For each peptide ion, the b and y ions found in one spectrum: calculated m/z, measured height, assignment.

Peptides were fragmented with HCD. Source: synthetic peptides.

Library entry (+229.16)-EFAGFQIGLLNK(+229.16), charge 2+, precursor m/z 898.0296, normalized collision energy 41
• 359.213 | 1000 b1
• 376.276 | 420 y1
• 490.319 | 470 y2
• 506.281 | 640 b2
• 577.318 | 500 b3
• 603.403 | 340 y3
• 634.340 | 680 b4
• 716.487 | 120 y4
• 773.508 | 460 y5
• 781.408 | 500 b5
• 886.592 | 180 y6
• 909.467 | 740 b6
• 1014.651 | 60 y7
• 1022.551 | 180 b7
• 1079.572 | 290 b8
• 1161.719 | 30 y8
• 1192.656 | 110 b9
• 1218.741 | 40 y9
• 1289.778 | 30 y10
• 1305.740 | 30 b10
• 1419.783 | 20 b11
• 1436.846 | 20 y11

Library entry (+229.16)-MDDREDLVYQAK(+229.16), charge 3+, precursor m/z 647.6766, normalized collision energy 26
• 369.721 | 40 y4 2+
• 374.186 | 40 b4 2+
• 376.276 | 170 y1
• 438.708 | 50 b5 2+
• 447.313 | 200 y2
• 476.238 | 350 b2
• 496.221 | 1000 b6 2+
• 552.763 | 160 b7 2+
• 575.371 | 170 y3
• 591.265 | 120 b3
• 602.297 | 190 b8 2+
• 675.883 | 200 y9 2+
• 683.829 | 180 b9 2+
• 733.396 | 660 y10 2+
• 738.435 | 220 y4
• 747.858 | 210 b10 2+
• 783.377 | 130 b11 2+
• 837.503 | 70 y5
• 950.587 | 390 y6

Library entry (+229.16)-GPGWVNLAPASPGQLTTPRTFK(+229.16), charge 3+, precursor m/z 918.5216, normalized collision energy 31
• 287.192 | 115 b1
• 376.276 | 154 y1
• 439.276 | 38 y5 2+
• 441.266 | 77 b3
• 627.345 | 231 b4
• 726.414 | 231 b5
• 737.933 | 346 y11 2+
• 781.449 | 115 y12 2+
• 840.457 | 231 b6
• 865.494 | 1000 y14 2+
• 901.012 | 346 y15 2+
• 953.541 | 269 b7
• 957.554 | 115 y16 2+
• 1014.576 | 269 y17 2+
• 1024.578 | 731 b8
• 1064.110 | 154 y18 2+
• 1079.641 | 77 y7
• 1192.668 | 77 b10
• 1234.187 | 77 y21 2+
• 1279.700 | 154 b11
• 1377.805 | 77 y10
• 1474.858 | 154 y11
• 1729.980 | 115 y14

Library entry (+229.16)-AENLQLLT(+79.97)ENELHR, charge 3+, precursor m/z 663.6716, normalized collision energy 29
• 175.119 | 290 y1
• 301.207 | 40 b1
• 312.178 | 220 y2
• 334.677 | 40 y5 2+
• 399.199 | 80 y6 2+
• 425.262 | 170 y3
• 430.250 | 100 b2
• 489.706 | 20 y7 2+
• 544.293 | 900 b3
• 546.248 | 40 y8 2+
• 554.305 | 240 y4
• 602.790 | 70 y9 2+
• 657.377 | 680 b4
• 668.347 | 380 y5
• 780.383 | 40 y12 2+
• 785.435 | 1000 b5
• 797.390 | 190 y6
• 898.520 | 440 b6
• 907.948 | 30 b13 2+
• 978.404 | 80 y7
• 1011.604 | 80 b7
• 1091.488 | 70 y8
• 1204.572 | 50 y9

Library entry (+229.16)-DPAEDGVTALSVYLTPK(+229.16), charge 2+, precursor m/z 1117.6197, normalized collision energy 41
• 345.197 | 880 b1
• 376.276 | 320 y1
• 442.250 | 60 b2
• 473.328 | 1000 y2
• 513.287 | 130 b3
• 574.376 | 170 y3
• 642.330 | 150 b4
• 687.460 | 50 y4
• 757.357 | 370 b5
• 814.378 | 320 b6
• 850.524 | 50 y5
• 913.446 | 190 b7
• 1014.494 | 110 b8
• 1085.531 | 130 b9
• 1198.615 | 50 b10
• 1285.647 | 50 b11